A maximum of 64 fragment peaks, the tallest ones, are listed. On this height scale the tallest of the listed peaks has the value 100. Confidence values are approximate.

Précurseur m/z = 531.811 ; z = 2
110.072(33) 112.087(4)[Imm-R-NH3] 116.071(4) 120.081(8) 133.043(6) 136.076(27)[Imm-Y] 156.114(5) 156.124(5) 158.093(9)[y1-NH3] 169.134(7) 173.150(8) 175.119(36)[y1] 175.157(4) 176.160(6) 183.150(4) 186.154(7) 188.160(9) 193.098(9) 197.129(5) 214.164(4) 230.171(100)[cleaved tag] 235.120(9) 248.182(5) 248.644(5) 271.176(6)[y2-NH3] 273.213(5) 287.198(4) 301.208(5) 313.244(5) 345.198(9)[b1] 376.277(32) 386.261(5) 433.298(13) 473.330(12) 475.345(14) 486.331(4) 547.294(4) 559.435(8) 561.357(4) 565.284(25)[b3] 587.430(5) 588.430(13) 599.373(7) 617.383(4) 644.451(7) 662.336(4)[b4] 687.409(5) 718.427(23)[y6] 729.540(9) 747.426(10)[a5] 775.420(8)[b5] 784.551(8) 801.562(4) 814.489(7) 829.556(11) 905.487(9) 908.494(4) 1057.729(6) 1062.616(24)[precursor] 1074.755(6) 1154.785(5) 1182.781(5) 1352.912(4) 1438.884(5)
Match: [+229.1629]-DYGPILR, 90%
Molecular formula: C46[13C]4H80N11[15N]O13
Explained intensity: 43%
Backbone bonds with an ion: 5 of 6
Source protein: 2-oxoglutarate and iron-dependent oxygenase domain-containing protein 2 (OGFOD2, Q6N063)
Observed mass: 1061.607 Da

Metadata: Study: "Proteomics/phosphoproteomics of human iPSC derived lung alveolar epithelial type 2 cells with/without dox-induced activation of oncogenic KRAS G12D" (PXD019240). The biological source of the sample is Homo sapiens. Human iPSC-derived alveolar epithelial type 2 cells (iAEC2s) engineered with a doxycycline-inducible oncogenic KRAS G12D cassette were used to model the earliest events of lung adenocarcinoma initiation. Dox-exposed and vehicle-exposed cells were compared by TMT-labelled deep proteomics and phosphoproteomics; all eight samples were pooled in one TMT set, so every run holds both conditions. Proteolysis: trypsin. Instrument for these spectra: Q Exactive HF-X. Fragments with a clear isotope pattern were recalculated as singly charged ions.